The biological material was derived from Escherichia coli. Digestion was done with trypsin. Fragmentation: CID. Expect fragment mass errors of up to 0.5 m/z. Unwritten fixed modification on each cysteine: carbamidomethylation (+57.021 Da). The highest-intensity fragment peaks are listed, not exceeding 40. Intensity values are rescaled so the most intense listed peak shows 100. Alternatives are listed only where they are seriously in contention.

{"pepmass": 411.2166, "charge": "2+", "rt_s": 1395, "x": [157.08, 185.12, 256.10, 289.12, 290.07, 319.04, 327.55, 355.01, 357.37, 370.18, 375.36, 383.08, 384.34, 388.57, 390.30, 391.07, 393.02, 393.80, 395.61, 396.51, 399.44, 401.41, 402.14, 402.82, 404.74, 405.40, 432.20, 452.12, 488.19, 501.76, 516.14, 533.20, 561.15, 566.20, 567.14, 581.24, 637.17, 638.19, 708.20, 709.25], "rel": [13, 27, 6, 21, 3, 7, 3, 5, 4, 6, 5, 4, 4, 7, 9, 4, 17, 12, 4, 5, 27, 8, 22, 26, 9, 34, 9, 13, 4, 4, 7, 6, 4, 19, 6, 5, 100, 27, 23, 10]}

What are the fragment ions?
ion	m/z
y3 +GGR	289.12
y4 +Y	452.12
y5 +N	566.20
y6 +A	637.17
y7 +A	708.20
b2 +IA	185.12
b3 +A	256.10
b4 +N	370.18
b5 +Y	533.20
b5-NH3	516.14
a2 or y1-H2O	157.08
parent-H2O++	402.14
y5 iso1	567.14
y6 iso1	638.19
y7 iso1	709.25

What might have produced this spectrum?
{"IAANYGGR": "confident, 99%"}